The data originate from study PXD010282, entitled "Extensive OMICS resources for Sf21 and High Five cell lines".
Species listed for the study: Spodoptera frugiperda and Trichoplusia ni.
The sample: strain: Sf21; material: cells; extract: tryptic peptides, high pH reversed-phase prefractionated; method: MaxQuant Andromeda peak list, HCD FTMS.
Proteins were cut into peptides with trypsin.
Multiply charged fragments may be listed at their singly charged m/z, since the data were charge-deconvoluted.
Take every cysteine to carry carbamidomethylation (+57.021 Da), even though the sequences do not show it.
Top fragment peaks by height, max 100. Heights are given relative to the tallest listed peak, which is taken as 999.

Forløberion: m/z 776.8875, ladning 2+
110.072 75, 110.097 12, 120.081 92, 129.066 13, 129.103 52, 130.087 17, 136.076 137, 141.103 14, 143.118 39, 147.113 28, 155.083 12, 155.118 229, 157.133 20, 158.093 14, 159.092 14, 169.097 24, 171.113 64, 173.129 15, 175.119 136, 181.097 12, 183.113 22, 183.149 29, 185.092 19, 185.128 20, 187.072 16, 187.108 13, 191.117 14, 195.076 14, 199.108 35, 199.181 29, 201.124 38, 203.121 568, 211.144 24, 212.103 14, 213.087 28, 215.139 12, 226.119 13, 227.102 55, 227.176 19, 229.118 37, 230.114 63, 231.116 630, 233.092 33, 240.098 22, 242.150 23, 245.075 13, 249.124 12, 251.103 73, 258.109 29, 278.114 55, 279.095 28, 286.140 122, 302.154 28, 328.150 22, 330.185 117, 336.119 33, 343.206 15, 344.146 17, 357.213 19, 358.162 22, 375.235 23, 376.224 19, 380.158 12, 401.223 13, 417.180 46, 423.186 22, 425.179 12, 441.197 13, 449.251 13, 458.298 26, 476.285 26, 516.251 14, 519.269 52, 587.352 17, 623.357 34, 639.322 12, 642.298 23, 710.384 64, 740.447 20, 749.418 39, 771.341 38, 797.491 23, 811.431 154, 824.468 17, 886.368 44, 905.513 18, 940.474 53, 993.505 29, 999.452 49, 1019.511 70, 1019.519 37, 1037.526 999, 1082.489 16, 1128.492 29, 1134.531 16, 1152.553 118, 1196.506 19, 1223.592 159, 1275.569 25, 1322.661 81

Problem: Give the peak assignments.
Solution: 175.119 is y1, 375.235 is y3, 476.285 is y4, 623.357 is y5, 710.384 is y6, 811.431 is y7, 940.474 is y8, 1037.526 is y9, 519.269 is y9++, 1152.553 is y10, 1223.592 is y11, 1322.661 is y12, 231.116 is b2, 330.185 is b3, 401.223 is b4, 516.251 is b5, 158.093 is y1-NH3, 1019.519 is y9-H2O, 203.121 is a2, 143.118 is int. VA-CO, 171.113 is int. VA, 173.129 is int. SL-CO, 183.113 is int. SL-H2O, 185.092 is int. DP-CO, 187.072 is int. AD, 199.108 is int. PE-CO, 201.124 is int. SL, 213.087 is int. DP, 227.102 is int. PE, 249.124 is int. FT, 286.140 is int. VAD, 302.154 is int. MVA, 328.150 is int. PET, 417.180 is int. MVAD, 423.186 is int. SFTS, 120.081 is imm. F

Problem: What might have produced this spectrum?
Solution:
1. VMVADPETSFTSLR | very strong, 99%